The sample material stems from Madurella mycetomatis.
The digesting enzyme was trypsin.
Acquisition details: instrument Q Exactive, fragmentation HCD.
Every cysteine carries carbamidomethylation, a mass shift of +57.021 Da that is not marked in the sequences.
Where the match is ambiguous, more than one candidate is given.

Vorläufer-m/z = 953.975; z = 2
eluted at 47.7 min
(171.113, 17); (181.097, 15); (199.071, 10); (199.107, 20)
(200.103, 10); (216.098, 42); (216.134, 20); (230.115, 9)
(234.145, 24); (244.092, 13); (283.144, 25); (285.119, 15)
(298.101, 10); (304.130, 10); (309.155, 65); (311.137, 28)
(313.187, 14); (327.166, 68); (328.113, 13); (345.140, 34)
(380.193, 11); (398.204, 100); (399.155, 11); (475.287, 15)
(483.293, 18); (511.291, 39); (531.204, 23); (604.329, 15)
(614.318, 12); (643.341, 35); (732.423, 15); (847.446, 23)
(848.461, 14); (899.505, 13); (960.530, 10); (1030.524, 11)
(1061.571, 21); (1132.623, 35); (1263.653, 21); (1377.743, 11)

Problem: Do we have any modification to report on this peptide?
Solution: Negative.

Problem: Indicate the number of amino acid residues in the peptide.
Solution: Residue count: 18.

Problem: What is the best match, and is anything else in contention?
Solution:
* TNEADLMATIDKEGAISK, high

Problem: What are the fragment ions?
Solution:
234.145 y2 +SK
475.287 y5 +GAI
604.329 y6 +E
732.423 y7 +K
847.446 y8 +D
960.530 y9 +I
1132.623 y11 +AT
1263.653 y12 +M
216.098 b2 +TN
345.140 b3 +E
531.204 b5 +AD
216.134 y2-H2O
199.071 b2-NH3
328.113 b3-NH3
399.155 b4-NH3
304.130 internal MAT

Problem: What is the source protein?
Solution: ATP synthase subunit alpha (MMYC01_208904, A0A175VRU2), residues 516 to 533.

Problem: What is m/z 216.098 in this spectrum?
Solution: Assignment for m/z 216.098: b2, i.e. the first 2 residues (TN), charge 1+.